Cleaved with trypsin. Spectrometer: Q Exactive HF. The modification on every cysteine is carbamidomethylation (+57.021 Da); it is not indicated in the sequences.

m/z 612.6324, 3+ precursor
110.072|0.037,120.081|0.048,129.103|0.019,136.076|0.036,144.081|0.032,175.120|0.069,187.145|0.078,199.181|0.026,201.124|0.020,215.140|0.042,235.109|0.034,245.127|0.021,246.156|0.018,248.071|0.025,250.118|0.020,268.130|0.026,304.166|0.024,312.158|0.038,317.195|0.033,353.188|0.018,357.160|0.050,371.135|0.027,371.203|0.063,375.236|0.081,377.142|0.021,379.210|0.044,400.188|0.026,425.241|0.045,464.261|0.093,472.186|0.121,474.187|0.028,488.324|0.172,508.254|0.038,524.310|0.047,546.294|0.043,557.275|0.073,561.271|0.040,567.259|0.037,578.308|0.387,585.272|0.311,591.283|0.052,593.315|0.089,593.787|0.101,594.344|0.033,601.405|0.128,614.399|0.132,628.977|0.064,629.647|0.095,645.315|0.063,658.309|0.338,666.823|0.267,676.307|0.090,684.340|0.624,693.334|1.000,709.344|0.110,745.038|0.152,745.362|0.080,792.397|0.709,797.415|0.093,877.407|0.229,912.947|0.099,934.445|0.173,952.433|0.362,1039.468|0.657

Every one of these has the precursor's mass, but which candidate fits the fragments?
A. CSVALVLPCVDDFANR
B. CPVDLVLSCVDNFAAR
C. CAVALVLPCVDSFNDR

Result: B, CPVDLVLSCVDNFAAR. Matches among the b and y ions: 2 for A, 14 for B and 1 for C.

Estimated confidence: 99%
Labelled peaks: 175.120 (y1), 246.156 (y2), 317.195 (y3), 464.261 (y4), 578.308 (y5), 693.334 (y6), 792.397 (y7), 952.433 (y8), 1039.468 (y9), 357.160 (b3), 472.186 (b4), 585.272 (b5), 684.340 (b6), 797.415 (b7), 676.307 (y6-NH3), 567.259 (b5-H2O), 557.275 (a5), 201.124 (int. LS), 248.071 (int. SC), 312.158 (int. PVD), 425.241 (int. PVDL), 524.310 (int. PVDLV), 120.081 (imm F)